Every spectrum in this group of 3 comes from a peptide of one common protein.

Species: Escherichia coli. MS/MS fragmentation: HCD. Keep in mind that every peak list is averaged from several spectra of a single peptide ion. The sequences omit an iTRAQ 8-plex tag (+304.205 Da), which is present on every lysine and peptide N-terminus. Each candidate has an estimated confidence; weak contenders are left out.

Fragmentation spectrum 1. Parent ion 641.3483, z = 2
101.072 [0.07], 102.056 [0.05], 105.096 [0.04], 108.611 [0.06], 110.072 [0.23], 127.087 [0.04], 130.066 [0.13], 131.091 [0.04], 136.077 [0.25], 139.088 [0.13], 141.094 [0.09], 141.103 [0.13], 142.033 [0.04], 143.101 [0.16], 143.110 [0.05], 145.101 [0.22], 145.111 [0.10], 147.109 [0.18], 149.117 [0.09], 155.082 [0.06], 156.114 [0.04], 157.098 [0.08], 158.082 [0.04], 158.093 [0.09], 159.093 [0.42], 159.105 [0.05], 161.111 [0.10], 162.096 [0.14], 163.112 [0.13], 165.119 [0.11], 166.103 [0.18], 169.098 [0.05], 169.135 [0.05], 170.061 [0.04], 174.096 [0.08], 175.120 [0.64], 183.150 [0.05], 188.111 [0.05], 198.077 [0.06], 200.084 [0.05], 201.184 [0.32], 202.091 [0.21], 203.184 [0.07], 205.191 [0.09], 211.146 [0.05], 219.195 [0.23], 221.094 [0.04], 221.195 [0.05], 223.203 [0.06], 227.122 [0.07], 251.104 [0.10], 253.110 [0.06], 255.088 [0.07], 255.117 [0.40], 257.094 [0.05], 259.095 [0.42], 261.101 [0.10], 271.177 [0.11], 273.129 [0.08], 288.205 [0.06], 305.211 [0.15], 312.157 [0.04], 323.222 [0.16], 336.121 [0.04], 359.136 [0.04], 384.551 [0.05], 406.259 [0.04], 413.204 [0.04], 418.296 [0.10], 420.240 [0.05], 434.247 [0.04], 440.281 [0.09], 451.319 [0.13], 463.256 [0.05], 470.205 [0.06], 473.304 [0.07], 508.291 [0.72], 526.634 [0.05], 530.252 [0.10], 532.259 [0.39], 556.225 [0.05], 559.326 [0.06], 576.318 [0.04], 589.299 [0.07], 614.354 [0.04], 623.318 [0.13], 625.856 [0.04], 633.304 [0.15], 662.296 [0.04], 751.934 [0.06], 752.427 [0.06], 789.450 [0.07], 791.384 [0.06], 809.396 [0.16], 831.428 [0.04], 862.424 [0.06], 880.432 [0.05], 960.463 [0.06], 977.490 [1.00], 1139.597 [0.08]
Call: PAWDGYLR
Probability correct: 0.99
Peaks accounted for: immonium Y 136.077; y1-NH3 158.093; immonium W 159.093; y1 175.120; y2-NH3 271.177; y2 288.205; cleaved tag 305.211; y5(2+) 312.157; DGY internal 336.121; WDG internal 359.136; y3-NH3 434.247; b2 473.304; y4 508.291; y5 623.318; y6-H2O 791.384; y6 809.396; b5 831.428; y7-H2O 862.424; y7 880.432

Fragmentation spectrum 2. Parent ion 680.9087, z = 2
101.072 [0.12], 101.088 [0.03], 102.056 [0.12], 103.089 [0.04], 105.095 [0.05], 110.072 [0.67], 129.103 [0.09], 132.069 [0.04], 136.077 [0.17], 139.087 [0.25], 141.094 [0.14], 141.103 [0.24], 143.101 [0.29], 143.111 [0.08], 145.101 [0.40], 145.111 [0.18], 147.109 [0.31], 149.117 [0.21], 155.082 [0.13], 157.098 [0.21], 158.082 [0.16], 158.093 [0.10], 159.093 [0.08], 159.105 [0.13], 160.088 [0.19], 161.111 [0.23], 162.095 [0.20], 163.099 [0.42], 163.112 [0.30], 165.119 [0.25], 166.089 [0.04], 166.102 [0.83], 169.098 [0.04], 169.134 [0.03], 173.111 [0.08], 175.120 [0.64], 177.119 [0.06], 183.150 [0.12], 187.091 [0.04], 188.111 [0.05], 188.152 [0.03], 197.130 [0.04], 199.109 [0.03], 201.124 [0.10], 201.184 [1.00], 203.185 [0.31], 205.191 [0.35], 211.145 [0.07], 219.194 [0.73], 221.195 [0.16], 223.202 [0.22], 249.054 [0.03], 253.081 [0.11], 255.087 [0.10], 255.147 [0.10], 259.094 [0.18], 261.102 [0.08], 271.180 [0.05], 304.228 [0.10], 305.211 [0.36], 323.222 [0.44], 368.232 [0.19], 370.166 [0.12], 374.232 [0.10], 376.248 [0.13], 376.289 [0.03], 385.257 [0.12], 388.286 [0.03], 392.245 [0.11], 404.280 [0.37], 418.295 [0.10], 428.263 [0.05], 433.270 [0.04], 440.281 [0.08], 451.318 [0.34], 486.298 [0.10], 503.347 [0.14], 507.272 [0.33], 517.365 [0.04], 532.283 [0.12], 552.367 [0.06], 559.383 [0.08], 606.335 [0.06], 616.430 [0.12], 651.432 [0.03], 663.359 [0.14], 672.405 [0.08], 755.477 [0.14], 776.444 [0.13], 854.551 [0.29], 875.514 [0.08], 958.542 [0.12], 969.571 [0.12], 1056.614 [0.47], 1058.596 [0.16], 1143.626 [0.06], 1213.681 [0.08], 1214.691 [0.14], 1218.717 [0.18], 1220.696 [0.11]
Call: SDVGLVTPLR
Probability correct: 0.99
Peaks accounted for: y1-NH3 158.093; y1 175.120; y2-NH3 271.180; cleaved tag 305.211; y3-NH3 368.232; y3 385.257; b1 392.245; y4 486.298; b2 507.272; b3 606.335; b4 663.359; parent-NH3(2+) 672.405; y7 755.477; b5 776.444; y8 854.551; b6 875.514; b7-H2O 958.542; y9 969.571

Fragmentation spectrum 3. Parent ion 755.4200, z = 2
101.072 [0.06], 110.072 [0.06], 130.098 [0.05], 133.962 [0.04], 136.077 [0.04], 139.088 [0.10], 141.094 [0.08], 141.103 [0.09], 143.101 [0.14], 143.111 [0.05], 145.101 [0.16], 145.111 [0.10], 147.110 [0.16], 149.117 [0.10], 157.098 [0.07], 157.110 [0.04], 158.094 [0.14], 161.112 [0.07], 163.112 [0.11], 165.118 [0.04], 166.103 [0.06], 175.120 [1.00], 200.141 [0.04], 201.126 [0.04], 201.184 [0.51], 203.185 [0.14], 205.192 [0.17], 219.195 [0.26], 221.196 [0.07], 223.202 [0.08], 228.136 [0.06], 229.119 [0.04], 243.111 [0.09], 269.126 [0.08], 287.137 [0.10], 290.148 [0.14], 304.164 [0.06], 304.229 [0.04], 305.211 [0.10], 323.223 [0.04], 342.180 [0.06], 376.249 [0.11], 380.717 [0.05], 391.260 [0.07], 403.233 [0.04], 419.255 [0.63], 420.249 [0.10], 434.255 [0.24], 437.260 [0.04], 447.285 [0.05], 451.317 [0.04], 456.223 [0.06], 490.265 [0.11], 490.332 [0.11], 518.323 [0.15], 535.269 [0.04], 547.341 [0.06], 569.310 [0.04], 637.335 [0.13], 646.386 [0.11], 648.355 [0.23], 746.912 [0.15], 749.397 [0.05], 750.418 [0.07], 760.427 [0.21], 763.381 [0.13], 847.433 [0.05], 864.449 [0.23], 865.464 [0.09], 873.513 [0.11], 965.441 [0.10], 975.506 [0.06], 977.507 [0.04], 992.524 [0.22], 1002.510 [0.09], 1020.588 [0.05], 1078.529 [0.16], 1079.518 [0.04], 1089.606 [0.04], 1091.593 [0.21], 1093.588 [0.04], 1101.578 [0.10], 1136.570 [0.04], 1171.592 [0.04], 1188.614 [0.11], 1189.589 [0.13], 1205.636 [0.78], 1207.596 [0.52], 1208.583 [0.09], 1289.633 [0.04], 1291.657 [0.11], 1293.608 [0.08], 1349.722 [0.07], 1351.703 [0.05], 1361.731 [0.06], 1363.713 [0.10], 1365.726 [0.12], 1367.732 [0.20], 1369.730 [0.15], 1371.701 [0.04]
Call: NVQNIFSVER
Probability correct: 0.99
Peaks accounted for: immonium Q 101.072; y1-H2O 157.110; y1-NH3 158.094; y1 175.120; y2-NH3 287.137; y2 304.164; cleaved tag 305.211; VQN internal 342.180; a1 391.260; y3 403.233; b1 419.255; y4 490.265; a2 490.332; b2 518.323; y5 637.335; b3 646.386; parent-NH3(2+) 746.912; y6 750.418; b4 760.427; y7-NH3 847.433; b5 873.513; y8-NH3 975.506; y8 992.524; b6 1020.588; b7-H2O 1089.606; y9 1091.593

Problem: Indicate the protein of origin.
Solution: Trehalose-6-phosphate synthase (otsA, P31677).

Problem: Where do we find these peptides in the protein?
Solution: PAWDGYLR (101-108), NVQNIFSVER (254-263), SDVGLVTPLR (352-361).

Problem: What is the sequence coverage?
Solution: Coverage: 28 of 474 residues, 6%.